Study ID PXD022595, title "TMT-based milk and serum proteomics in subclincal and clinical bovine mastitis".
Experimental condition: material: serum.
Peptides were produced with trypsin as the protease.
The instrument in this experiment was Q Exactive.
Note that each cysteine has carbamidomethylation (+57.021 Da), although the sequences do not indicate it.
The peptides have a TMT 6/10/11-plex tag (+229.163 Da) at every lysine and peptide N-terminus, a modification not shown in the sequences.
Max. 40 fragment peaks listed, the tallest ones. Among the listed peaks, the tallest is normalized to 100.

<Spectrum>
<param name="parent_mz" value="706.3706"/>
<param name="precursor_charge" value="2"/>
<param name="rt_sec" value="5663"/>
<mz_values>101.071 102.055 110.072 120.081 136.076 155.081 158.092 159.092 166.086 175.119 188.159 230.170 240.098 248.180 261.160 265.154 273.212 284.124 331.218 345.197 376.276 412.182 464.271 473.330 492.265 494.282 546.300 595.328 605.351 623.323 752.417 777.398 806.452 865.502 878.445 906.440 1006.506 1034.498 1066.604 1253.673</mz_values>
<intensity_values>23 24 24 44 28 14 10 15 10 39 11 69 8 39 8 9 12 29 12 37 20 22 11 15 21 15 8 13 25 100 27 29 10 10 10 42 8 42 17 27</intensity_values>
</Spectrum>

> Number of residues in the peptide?
It contains 10 residues.

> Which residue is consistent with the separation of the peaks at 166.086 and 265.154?
Measured gap 99.068 versus residue mass 99.068: a match to valine (V).

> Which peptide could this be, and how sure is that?
TYEPGEQIVF
Probability: 99%

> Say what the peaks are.
ion	m/z
b_3	623.323
intact tag	230.170
imm(F)	120.081
b_6	906.440
b_7	1034.498
b_5	777.398
int EPG	284.124
imm(Y)	136.076
imm(E)	102.055
imm(Q)	101.071
int PGEQ	412.182
b_2	494.282
a_3	595.328
b_1	331.218
a_6	878.445
y_1	166.086
y_2	265.154
a_7	1006.506

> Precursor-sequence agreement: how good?
Calculated m/z 706.3690 implies an error of +2.3 ppm.